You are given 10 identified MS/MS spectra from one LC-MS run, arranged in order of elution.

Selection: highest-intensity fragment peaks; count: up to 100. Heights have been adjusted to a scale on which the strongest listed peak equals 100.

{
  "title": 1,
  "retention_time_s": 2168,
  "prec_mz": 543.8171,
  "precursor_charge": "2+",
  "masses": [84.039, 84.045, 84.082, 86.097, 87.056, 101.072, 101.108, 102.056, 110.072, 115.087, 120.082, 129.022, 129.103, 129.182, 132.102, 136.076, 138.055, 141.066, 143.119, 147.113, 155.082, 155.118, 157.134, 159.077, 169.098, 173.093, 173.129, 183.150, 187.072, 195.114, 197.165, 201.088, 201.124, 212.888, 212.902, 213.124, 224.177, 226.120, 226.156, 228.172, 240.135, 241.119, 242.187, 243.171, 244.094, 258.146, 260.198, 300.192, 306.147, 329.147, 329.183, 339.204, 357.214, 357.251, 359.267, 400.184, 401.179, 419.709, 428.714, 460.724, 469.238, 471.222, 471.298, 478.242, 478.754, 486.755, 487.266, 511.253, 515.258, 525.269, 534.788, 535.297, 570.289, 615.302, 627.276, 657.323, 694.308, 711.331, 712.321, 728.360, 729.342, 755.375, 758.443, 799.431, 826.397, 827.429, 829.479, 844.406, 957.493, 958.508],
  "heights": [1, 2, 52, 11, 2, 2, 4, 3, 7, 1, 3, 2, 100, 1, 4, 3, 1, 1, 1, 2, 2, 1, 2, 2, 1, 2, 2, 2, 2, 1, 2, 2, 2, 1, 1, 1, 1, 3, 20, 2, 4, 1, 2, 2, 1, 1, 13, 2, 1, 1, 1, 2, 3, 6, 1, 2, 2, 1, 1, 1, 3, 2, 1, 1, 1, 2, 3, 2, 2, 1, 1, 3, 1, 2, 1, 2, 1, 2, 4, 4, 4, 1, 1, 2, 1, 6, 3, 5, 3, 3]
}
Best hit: KEAAQEAVKL, confident, 99%
Modified residues: none
Cleavages seen: 6 of 9
Peaks accounted for: y1 (132.102); y2 (260.198); y3 (359.267); y7 (758.443); y8 (829.479); b2 (258.146); b3 (329.183); b6 (657.323); b7 (728.360); b8 (827.429); y2-NH3 (243.171); b2-H2O (240.135); b2-NH3 (241.119); b5-NH3 (511.253); b7-NH3 (711.331); a1 (101.108); a8 (799.431); p-NH3^2 (535.297); immonium E-H2O (84.045); immonium K-NH3 (84.082); immonium L/I (86.097); immonium Q (101.072); immonium E (102.056)
Further peaks fit a co-eluting peptide: KLDEENPKI/2 at m/z 543.30, with b2 (242.187); b3 (357.214); y3 (357.251); y4 (471.298); b5 (615.302); b6 (729.342); b7 (826.397); y7 (844.406); y8 (957.493)

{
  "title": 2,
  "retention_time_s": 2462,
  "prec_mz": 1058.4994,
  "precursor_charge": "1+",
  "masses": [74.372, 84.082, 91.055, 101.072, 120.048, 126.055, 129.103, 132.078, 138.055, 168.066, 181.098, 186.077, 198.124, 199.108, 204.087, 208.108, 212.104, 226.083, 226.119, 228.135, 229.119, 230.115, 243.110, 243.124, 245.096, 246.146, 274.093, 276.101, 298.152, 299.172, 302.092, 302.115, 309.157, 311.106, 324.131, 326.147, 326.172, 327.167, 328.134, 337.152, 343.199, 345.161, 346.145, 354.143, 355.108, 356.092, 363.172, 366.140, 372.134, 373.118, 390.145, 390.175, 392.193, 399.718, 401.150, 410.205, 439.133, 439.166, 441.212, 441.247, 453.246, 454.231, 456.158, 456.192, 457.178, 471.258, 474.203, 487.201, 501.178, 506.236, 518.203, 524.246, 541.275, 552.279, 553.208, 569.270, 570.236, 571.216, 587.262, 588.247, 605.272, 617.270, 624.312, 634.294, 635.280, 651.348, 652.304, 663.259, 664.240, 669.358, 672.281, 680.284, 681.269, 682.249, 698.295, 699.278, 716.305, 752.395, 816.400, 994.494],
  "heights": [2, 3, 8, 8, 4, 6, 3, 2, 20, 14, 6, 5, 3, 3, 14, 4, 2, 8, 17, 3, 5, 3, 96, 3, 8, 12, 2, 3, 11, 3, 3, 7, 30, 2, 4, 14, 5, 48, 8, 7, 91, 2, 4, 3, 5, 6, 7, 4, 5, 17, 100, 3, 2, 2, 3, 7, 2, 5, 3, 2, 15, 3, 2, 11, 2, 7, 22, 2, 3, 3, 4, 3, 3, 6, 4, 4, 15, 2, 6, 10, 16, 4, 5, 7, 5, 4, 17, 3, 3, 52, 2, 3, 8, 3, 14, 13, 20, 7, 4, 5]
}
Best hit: NQM(+15.99)PTQPQV, confident, 99%
Modified residues: oxidation on M3
Cleavages seen: 6 of 8
Peaks accounted for: y2 (246.146); y3 (343.199); y4 (471.258); y6 (669.358); y7 (816.400); b2 (243.110); b3 (390.145); b4 (487.201); b5 (588.247); b6 (716.305); y2-H2O (228.135); y4-H2O (453.246); y4-NH3 (454.231); y6-H2O (651.348); y7-CH4SO (752.395); b3-CH4SO (326.147); b5-CH4SO (524.246); b5-H2O (570.236); b5-NH3 (571.216); b6-CH4SO (652.304); b6-H2O (698.295); b6-NH3 (699.278); p-CH4SO (994.494); internal PT-H2O (181.098); internal QP-CO (198.124); internal PT (199.108); internal TQ-H2O (212.104); internal QP (226.119); internal TQ (230.115); internal M(+15.99)P (245.096); internal QM(+15.99) (276.101); internal PTQ-H2O (309.157); internal PTQ (327.167); internal M(+15.99)PT-H2O (328.134); internal M(+15.99)PT (346.145); internal QM(+15.99)PT (474.203); internal PTQPQ (552.279); immonium Q (101.072)

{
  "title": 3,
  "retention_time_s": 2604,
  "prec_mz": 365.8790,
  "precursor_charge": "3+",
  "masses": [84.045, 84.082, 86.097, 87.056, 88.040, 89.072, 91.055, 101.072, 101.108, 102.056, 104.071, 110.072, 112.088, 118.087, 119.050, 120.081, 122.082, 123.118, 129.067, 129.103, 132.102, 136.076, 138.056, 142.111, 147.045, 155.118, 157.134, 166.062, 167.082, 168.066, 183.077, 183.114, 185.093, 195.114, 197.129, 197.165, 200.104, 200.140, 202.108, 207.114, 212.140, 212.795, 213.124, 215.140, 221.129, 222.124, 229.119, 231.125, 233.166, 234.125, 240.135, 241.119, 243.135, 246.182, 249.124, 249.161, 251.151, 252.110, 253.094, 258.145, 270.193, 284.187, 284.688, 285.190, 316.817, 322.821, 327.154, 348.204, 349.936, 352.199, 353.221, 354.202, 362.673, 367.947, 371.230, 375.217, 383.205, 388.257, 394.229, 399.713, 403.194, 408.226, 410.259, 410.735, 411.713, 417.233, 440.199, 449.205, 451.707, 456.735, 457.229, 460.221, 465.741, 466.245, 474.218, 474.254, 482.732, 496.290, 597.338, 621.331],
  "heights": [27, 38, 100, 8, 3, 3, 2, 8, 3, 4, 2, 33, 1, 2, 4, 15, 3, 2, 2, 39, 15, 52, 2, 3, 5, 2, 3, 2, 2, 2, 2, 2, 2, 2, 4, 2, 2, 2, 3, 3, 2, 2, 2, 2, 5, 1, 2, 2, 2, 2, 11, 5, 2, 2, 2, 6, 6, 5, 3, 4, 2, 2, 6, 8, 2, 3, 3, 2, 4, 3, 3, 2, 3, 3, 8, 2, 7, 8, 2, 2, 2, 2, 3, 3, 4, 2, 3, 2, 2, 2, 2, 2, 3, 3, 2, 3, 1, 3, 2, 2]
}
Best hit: KELQTLHNL, confident, 99%
Modified residues: none
Cleavages seen: 6 of 8
Peaks accounted for: y1 (132.102); y3 (383.205); y4 (496.290); y5 (597.338); b2 (258.145); b3 (371.230); y2-NH3 (229.119); y7-H2O^2 (410.735); b2-H2O (240.135); b2-NH3 (241.119); b3-H2O (353.221); b3-NH3 (354.202); b7-NH3^2 (417.233); b8-NH3^2 (474.254); a1 (101.108); internal TLH (352.199); internal TLHN (466.245); immonium E-H2O (84.045); immonium K-NH3 (84.082); immonium L/I (86.097); immonium N (87.056); immonium Q (101.072); immonium E (102.056); immonium H (110.072)

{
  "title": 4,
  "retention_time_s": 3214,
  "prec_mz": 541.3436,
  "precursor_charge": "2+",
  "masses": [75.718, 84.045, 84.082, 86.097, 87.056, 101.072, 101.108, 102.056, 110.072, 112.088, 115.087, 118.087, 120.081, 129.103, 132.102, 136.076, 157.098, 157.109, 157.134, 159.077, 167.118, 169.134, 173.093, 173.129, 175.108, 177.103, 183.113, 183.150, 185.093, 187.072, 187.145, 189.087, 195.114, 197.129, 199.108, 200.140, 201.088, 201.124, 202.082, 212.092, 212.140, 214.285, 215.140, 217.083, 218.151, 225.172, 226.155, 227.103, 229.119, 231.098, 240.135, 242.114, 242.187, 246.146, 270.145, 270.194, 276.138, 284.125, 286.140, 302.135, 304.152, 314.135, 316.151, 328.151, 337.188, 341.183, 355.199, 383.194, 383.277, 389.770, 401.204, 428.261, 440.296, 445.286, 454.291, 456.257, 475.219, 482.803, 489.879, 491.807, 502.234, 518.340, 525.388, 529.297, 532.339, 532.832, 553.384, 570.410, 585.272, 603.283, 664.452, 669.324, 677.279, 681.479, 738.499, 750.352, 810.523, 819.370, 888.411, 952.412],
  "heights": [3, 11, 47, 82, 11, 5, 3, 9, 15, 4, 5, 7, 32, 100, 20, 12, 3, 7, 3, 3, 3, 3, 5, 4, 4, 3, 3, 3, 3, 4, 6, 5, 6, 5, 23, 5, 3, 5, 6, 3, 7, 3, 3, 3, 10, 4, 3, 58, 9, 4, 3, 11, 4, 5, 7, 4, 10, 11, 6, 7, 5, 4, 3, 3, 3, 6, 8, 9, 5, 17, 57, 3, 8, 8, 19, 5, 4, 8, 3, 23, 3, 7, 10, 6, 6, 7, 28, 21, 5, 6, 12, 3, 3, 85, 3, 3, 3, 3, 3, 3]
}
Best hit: RIIGLKPEGV, confident, 99%
Modified residues: none
Cleavages seen: 8 of 9
Peaks accounted for: y1 (118.087); y2 (175.108); y3 (304.152); y4 (401.204); y5 (529.297); b2 (270.194); b3 (383.277); b4 (440.296); b5 (553.384); b6 (681.479); b7^2 (389.770); b8^2 (454.291); b9^2 (482.803); y2-H2O (157.098); y3-H2O (286.140); y4-H2O (383.194); b6-NH3 (664.452); b8-H2O^2 (445.286); a5 (525.388); p-H2O^2 (532.339); p-NH3^2 (532.832); internal PEG (284.125); internal KPE-H2O (337.188); internal KPE (355.199); immonium E-H2O (84.045); immonium K-NH3 (84.082); immonium L/I (86.097); immonium K (101.108); immonium E (102.056); immonium R-NH3 (112.088)

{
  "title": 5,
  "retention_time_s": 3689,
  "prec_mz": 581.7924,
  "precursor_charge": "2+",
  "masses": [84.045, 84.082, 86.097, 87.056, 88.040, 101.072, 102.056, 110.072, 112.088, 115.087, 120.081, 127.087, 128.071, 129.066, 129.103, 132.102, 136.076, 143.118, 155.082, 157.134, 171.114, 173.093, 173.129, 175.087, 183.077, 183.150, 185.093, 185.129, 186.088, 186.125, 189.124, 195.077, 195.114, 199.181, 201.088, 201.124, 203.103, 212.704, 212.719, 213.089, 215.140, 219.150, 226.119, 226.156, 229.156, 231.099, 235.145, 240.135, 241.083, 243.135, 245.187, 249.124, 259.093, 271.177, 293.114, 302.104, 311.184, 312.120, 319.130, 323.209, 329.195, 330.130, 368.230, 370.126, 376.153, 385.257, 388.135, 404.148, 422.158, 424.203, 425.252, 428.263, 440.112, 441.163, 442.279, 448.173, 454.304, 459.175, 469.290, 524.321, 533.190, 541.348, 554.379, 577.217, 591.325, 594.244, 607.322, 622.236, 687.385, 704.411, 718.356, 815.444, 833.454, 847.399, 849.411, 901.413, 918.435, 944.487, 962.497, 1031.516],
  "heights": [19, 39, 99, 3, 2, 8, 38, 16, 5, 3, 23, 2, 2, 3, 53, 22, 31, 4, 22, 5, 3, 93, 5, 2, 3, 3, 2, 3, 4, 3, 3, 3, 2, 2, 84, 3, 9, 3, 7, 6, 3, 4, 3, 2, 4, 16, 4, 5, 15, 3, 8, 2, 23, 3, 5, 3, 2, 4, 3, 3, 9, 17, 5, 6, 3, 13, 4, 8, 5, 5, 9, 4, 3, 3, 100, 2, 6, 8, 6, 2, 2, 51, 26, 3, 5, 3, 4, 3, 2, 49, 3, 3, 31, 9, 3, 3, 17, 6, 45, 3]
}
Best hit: AEEEYVGPRL, confident, 99%
Modified residues: none
Cleavages seen: 7 of 9
Peaks accounted for: y1 (132.102); y3 (385.257); y4 (442.279); y5 (541.348); y5^2 (271.177); y6 (704.411); y7 (833.454); y8 (962.497); b2 (201.088); b3 (330.130); b4 (459.175); b5 (622.236); y3-NH3 (368.230); y4-NH3 (425.252); y5-NH3 (524.321); y6-NH3 (687.385); y7-H2O (815.444); y8-H2O (944.487); b2-H2O (183.077); b3-H2O (312.120); b4-H2O (441.163); a2 (173.093); a5 (594.244); internal GP-CO (127.087); internal GP (155.082); internal EE-CO (231.099); internal EE-H2O (241.083); internal EE (259.093); internal EY (293.114); internal GPR (311.184); internal EEE-H2O (370.126); internal EEE (388.135); internal EEY-H2O (404.148); internal EEY (422.158); immonium E-H2O (84.045); immonium L/I (86.097); immonium E (102.056); immonium R-NH3 (112.088); immonium Y (136.076)
Further peaks fit a co-eluting peptide: KEFQGQEAIL/2 at m/z 581.82, with y2 (245.187); b6 (718.356); b7 (847.399); b8 (918.435); b9 (1031.516)

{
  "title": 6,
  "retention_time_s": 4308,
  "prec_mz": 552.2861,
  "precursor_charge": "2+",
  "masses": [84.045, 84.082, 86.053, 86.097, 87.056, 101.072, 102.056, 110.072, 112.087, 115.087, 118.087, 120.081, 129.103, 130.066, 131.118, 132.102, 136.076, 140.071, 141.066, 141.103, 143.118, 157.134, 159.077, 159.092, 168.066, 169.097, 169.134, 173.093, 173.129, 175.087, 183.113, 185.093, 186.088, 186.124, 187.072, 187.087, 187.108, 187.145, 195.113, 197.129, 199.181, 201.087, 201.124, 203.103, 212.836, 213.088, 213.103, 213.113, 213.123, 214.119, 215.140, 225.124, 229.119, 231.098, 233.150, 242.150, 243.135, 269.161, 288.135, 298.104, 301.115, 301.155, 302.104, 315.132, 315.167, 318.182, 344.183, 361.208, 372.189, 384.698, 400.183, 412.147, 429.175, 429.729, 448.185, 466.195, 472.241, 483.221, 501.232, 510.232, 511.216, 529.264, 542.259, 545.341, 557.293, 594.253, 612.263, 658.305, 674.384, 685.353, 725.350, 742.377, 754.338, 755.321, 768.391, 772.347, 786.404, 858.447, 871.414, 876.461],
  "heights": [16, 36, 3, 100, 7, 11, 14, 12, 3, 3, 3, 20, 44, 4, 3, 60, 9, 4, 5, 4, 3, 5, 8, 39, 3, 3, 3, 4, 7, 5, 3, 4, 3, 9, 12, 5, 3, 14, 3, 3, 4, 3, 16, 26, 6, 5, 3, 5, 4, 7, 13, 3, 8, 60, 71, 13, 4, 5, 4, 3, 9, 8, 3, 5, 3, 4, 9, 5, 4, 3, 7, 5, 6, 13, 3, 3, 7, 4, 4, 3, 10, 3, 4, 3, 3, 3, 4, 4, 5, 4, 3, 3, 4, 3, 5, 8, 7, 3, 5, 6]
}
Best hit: TEIQGENVTL, confident, 99%
Modified residues: none
Cleavages seen: 8 of 9
Peaks accounted for: y1 (132.102); y2 (233.150); b2 (231.098); b3 (344.183); b4 (472.241); b5 (529.264); b6 (658.305); b7 (772.347); b8 (871.414); y2-H2O (215.140); y5-H2O (557.293); y7-H2O (742.377); b2-H2O (213.088); b7-H2O (754.338); b7-NH3 (755.321); a2 (203.103); internal GE-CO (159.077); internal VT-CO (173.129); internal VT-H2O (183.113); internal QG (186.088); internal NV-CO (186.124); internal GE (187.072); internal VT (201.124); internal NV (214.119); internal EI-H2O (225.124); internal IQ (242.150); internal EI (243.135); internal GEN (301.115); internal QGE (315.132); internal NVT (315.167); internal GENV (400.183); internal QGEN (429.175); immonium E-H2O (84.045); immonium L/I (86.097); immonium N (87.056); immonium Q (101.072); immonium E (102.056)

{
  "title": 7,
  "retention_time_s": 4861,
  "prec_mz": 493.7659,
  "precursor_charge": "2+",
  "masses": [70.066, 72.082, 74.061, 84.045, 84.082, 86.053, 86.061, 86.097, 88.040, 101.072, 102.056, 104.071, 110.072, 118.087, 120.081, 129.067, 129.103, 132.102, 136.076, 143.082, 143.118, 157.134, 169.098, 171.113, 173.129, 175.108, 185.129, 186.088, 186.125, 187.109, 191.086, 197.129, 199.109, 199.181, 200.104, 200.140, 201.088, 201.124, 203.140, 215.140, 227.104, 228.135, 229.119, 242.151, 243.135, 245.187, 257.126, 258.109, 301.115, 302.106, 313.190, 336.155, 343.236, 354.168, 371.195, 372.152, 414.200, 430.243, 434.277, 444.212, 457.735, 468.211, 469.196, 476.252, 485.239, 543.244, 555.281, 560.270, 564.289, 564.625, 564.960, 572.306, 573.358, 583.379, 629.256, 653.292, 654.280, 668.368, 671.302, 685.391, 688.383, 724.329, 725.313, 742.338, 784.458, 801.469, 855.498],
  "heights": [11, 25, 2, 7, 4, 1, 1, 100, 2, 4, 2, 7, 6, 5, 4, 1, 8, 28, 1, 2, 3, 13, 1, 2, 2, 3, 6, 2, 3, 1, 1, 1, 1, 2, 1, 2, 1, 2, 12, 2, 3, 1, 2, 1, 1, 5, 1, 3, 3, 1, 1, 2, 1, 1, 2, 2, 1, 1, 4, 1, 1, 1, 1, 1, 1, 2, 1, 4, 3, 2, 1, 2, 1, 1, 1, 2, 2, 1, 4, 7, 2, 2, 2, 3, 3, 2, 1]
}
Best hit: QEIDGQALL, confident, 99%
Modified residues: none
Cleavages seen: 6 of 8
Peaks accounted for: y1 (132.102); y2 (245.187); b2 (258.109); b3 (371.195); b5 (543.244); b6 (671.302); b7 (742.338); b3-NH3 (354.168); b4-H2O (468.211); b4-NH3 (469.196); b6-H2O (653.292); b6-NH3 (654.280); b7-H2O (724.329); b7-NH3 (725.313); a1 (101.072); internal AL-CO (157.134); internal AL (185.129); internal GQ (186.088); internal QA (200.104); internal ID-CO (201.124); internal EI-CO (215.140); internal ID (229.119); internal EI (243.135); internal GQA (257.126); internal DGQ (301.115); internal QAL (313.190); internal DGQA (372.152); internal IDGQ (414.200); immonium E-H2O (84.045); immonium L/I (86.097); immonium D (88.040); immonium E (102.056)

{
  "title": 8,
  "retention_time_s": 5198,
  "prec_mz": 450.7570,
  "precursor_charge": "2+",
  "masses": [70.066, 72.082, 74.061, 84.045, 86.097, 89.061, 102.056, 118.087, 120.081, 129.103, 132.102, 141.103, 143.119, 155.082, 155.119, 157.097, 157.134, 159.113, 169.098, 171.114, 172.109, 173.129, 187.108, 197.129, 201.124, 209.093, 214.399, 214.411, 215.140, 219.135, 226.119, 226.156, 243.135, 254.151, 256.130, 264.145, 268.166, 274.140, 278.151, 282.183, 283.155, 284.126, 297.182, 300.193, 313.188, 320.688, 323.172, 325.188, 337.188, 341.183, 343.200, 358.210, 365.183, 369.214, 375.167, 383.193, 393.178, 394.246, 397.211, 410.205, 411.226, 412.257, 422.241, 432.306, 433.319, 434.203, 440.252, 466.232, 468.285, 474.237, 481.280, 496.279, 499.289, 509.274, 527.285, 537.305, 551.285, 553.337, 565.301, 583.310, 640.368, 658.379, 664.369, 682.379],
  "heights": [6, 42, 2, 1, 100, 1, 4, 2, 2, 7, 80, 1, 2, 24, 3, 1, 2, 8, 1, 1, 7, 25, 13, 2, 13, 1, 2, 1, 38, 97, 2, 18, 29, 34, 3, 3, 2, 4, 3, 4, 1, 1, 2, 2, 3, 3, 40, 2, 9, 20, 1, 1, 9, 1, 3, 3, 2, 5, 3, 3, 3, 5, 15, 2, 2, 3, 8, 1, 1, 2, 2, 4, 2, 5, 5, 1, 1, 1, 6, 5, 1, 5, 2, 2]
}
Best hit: IEPGVSVSL, confident, 99%
Modified residues: none
Cleavages seen: 6 of 8
Peaks accounted for: y1 (132.102); y2 (219.135); y7 (658.379); b2 (243.135); b4 (397.211); b5 (496.279); b6 (583.310); b7 (682.379); y2-H2O (201.124); y3-H2O (300.193); y7-H2O (640.368); b6-H2O (565.301); b7-H2O (664.369); a2 (215.140); a4 (369.214); a5 (468.285); internal GV-CO (129.103); internal PG (155.082); internal GV (157.097); internal VS-CO (159.113); internal VS-H2O (169.098); internal VS (187.108); internal PGV (254.151); internal SVS-H2O (256.130); internal SVS (274.140); internal EPG (284.126); internal PGVS (341.183); internal GVSV (343.200); internal EPGV (383.193); internal PGVSV (440.252); internal PGVSVS (527.285); immonium P (70.066); immonium V (72.082); immonium E-H2O (84.045); immonium L/I (86.097); immonium E (102.056)

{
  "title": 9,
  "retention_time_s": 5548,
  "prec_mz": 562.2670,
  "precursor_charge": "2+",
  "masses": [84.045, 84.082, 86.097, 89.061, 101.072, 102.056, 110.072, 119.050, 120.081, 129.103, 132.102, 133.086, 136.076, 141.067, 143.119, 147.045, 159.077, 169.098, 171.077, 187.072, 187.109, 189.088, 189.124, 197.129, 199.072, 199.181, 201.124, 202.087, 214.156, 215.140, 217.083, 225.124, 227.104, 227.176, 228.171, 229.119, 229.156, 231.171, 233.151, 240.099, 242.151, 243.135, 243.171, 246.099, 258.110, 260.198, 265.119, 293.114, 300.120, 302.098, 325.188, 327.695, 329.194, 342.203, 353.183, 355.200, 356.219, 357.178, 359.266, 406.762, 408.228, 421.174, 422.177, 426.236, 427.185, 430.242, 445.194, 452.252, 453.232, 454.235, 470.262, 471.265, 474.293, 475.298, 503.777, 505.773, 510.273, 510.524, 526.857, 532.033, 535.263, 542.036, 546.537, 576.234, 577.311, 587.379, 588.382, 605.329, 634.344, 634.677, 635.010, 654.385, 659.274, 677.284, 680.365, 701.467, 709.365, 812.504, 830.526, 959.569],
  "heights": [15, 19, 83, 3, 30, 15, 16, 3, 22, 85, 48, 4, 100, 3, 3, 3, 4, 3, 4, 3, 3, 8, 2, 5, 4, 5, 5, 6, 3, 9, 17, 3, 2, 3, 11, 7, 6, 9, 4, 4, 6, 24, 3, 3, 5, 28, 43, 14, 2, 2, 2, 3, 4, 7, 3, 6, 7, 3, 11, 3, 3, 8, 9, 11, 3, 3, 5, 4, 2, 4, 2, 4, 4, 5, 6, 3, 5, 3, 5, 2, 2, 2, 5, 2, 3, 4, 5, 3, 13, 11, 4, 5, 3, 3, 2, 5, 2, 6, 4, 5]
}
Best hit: SELDMTSEVL, confident, 99%
Modified residues: none
Cleavages seen: 6 of 9
Peaks accounted for: y1 (132.102); y2 (231.171); b2 (217.083); b4 (445.194); b5 (576.234); b6 (677.284); y3-H2O (342.203); b2-H2O (199.072); b4-H2O (427.185); b6-H2O (659.274); a2 (189.088); immonium E-H2O (84.045); immonium L/I (86.097); immonium E (102.056)

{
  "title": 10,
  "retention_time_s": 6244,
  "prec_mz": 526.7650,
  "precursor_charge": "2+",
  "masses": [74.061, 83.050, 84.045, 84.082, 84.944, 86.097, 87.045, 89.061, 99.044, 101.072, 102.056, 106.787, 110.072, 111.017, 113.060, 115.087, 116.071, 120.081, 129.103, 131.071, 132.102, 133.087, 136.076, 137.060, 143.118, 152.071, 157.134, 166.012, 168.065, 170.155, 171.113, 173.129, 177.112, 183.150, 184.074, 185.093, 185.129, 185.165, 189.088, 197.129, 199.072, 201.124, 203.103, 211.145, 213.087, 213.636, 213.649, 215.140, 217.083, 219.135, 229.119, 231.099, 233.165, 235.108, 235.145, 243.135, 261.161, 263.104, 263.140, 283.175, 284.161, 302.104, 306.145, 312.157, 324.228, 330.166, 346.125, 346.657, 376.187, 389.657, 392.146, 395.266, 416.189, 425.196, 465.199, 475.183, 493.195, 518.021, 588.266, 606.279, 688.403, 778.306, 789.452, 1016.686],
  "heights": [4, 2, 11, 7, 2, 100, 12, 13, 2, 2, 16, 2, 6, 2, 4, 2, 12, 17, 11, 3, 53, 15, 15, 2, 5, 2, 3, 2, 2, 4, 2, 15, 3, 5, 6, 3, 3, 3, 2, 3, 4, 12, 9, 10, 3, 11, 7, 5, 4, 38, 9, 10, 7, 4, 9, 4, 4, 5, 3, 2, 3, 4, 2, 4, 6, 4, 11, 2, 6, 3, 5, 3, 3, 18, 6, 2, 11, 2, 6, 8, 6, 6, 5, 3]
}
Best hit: TEDFIVESL, confident, 99%
Modified residues: none
Cleavages seen: 6 of 8
Peaks accounted for: y1 (132.102); y2 (219.135); b2 (231.099); b3 (346.125); b4 (493.195); b5 (606.279); y2-H2O (201.124); y3-H2O (330.166); b2-H2O (213.087); b4-H2O (475.183); b5-H2O (588.266); a1 (74.061); a2 (203.103); a4 (465.199); internal ES-CO (189.088); internal ES-H2O (199.072); internal ES (217.083); internal VE (229.119); internal FI-CO (233.165); internal DF-CO (235.108); internal FI (261.161); internal DF (263.104); internal DFI (376.187); internal EDF (392.146); immonium E-H2O (84.045); immonium L/I (86.097); immonium E (102.056); immonium F (120.081)

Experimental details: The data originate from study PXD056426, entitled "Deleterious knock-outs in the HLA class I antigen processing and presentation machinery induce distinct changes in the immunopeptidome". In terms of species, the sample is from Homo sapiens. Recorded for this sample: strain: HAP1; material: cultured cells; extract: HLA class I immunopeptides (W6/32 immunoprecipitation). No protease step here; the peptides were measured undigested. Instrument used: Q Exactive HF. Fragmentation used: HCD.